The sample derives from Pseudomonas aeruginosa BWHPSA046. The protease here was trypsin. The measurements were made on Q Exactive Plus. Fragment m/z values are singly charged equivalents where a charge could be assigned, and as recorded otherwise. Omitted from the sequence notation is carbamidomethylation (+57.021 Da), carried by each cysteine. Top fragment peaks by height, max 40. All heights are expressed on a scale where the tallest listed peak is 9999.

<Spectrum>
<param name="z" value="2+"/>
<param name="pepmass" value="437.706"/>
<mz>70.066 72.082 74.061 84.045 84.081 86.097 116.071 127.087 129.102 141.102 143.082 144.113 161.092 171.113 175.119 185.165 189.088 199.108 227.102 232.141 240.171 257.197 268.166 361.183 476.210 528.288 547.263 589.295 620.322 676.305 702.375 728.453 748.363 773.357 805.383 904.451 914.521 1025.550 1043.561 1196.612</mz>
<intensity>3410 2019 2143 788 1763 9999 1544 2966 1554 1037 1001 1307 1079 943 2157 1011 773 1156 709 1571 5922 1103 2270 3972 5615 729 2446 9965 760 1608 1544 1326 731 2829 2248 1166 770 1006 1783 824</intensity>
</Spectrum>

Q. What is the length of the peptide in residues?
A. Residues: 7.

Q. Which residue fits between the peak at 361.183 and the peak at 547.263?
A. A difference of 186.080 is observed; it matches tryptophan (W), residue mass 186.079.

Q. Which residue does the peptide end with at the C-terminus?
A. Residue: arginine (R).

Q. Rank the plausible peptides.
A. TPEWADR [99%]

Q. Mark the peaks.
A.
70.07 → imm. P
74.06 → a1
84.05 → imm. E-H2O
171.11 → a2
175.12 → y1
199.11 → b2
361.18 → y3
547.26 → y4
676.31 → y5
773.36 → y6

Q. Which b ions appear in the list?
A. b2.

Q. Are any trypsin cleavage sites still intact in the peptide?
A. Zero.